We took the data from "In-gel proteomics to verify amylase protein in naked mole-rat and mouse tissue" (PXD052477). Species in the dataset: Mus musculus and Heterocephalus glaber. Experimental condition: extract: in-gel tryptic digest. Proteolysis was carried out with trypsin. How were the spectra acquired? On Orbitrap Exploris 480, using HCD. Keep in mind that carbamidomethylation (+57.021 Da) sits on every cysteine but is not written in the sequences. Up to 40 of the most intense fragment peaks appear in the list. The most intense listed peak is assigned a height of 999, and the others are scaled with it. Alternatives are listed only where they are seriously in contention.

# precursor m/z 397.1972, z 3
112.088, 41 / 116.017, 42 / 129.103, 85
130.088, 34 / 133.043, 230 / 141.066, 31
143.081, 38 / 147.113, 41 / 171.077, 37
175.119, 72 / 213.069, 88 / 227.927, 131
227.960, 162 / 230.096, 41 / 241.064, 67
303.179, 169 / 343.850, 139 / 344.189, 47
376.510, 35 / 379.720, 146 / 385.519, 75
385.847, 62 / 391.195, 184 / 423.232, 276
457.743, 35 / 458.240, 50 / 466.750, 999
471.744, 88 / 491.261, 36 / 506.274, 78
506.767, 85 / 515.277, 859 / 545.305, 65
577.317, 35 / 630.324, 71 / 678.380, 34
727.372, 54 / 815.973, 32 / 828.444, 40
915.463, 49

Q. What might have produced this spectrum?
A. CPSSGRLEQR
Match confidence: firm, 99%

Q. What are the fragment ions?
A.
112.09 → imm R-NH3
133.04 → a1
175.12 → y1
230.10 → a2
303.18 → y2
343.85 → y9+++
379.72 → y6++
391.20 → precursor-H2O+++
423.23 → y7++
457.74 → y8-H2O++
458.24 → y8-NH3++
466.75 → y8++
506.27 → y9-H2O++
506.77 → y9-NH3++
515.28 → y9++
545.31 → y4
915.46 → y8-NH3